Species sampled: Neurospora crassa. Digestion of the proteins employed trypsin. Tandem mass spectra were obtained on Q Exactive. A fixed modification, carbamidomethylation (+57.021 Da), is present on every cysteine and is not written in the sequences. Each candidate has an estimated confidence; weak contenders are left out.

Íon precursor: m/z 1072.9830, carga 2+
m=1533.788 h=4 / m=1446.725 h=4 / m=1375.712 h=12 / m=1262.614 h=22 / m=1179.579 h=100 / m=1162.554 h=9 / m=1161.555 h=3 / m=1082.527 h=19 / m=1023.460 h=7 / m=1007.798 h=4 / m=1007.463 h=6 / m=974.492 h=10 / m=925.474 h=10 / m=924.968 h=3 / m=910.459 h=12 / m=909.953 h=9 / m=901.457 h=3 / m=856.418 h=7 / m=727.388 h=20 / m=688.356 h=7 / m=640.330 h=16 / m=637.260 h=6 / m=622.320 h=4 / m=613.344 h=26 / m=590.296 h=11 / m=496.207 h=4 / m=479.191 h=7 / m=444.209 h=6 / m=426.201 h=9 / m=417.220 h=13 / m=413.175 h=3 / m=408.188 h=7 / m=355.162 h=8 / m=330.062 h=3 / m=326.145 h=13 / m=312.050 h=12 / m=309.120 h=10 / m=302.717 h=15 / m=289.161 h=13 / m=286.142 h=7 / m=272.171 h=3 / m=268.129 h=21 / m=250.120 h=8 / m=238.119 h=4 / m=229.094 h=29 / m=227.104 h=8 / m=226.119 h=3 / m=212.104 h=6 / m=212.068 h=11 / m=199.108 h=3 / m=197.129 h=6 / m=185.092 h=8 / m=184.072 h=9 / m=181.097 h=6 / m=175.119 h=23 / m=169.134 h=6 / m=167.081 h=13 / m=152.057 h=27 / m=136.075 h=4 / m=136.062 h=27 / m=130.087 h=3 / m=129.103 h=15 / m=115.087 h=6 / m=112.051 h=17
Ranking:
1. NNPSTSALT[Phospho]PPEENPVQNR - 99%
Modified residues: phosphorylation on T9
Molecular formula: C85H138N27O36P
Precursor mass error: -1.0 ppm
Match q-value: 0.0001
Protein: Myb/SANT-like domain-containing protein (NCU04954, Q7S3R3)
Protein positions: 278-296
Protein's organism: Neurospora crassa
Neutral mass: 2143.951 Da
Stretches of unproven order: T5-T9, P11-E12, P15-V16
Fragment annotation: internal-PS-H2O at 167.08, internal-PV-CO at 169.13, y1+ at 175.12, internal-PS at 185.09, internal-PV at 197.13, internal-PE-CO at 199.11, b2-NH3+ at 212.07, internal-NP at 212.10, internal-PE at 227.10, b2+ at 229.09, internal-PST-H2O at 268.13, internal-PST at 286.14, y2+ at 289.16, b3-NH3+ at 309.12, b3+ at 326.15, b4+ at 413.18, y3+ at 417.22, internal-PSTSA at 444.21, b5-H2O+ at 496.21, y10++ at 590.30, y5+ at 613.34, y12-H3PO4++ at 688.36, y6+ at 727.39, y7+ at 856.42, y17-H3PO4++ at 909.95, y17-H3PO4++ iso1 at 910.46, y18-NH3++ at 1007.46, y9+ at 1082.53, y10-H2O+ at 1161.56, y10-NH3+ at 1162.55, y10+ at 1179.58, y11-H3PO4+ at 1262.61, y12-H3PO4+ at 1375.71, y13-H3PO4+ at 1446.73, y14-H3PO4+ at 1533.79